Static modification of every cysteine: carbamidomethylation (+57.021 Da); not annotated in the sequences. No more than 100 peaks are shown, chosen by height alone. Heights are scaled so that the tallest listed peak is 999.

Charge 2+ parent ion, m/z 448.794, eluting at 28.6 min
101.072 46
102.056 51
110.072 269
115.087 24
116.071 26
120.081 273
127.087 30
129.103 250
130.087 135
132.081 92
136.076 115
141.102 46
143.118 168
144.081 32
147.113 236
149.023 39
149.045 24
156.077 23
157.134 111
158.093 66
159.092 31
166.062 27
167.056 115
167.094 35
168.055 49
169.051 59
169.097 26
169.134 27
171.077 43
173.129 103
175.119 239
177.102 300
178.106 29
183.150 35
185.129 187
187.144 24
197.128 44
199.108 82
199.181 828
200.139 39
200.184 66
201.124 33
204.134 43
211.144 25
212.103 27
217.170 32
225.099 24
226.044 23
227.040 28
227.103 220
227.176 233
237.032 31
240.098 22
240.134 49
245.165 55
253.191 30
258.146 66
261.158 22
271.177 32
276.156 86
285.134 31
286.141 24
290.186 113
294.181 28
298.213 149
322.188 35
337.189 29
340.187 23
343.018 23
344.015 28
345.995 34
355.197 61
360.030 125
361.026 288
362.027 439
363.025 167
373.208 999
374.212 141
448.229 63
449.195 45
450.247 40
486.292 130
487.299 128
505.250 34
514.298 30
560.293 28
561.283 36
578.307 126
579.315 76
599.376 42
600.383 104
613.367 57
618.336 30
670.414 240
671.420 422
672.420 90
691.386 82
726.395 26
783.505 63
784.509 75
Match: IIALLPEK
Confidence in the match: firm, 99%
Alternatives: n/a
Modifications: none | Molecular formula: C43H77N9O11 | Calculated monoisotopic mass: 895.5743 Da | Cleavages seen: 7 of 7 | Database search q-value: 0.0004 | Precursor neutral mass: 895.573 Da | Residues whose order the peaks leave open: none
Fragment annotation: 102.056 = imm(E), 129.103 = y1-H2O, 130.087 = y1-NH3, 147.113 = y1, 199.181 = a2, 200.184 = a2 iso1, 227.176 = b2, 258.146 = y2-H2O, 276.156 = y2, 298.213 = b3, 340.187 = int LPE, 355.197 = y3-H2O, 373.208 = y3, 374.212 = y3 iso1, 486.292 = y4, 599.376 = y5, 670.414 = y6, 783.505 = y7

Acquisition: Species of origin: Methylomonas sp. The sample: strain: DH-1; material: cells; medium: nitrate mineral salts medium with 20% methane. The proteins had been digested by trypsin. The instrument in this experiment was Q Exactive Plus; ions were fragmented by HCD.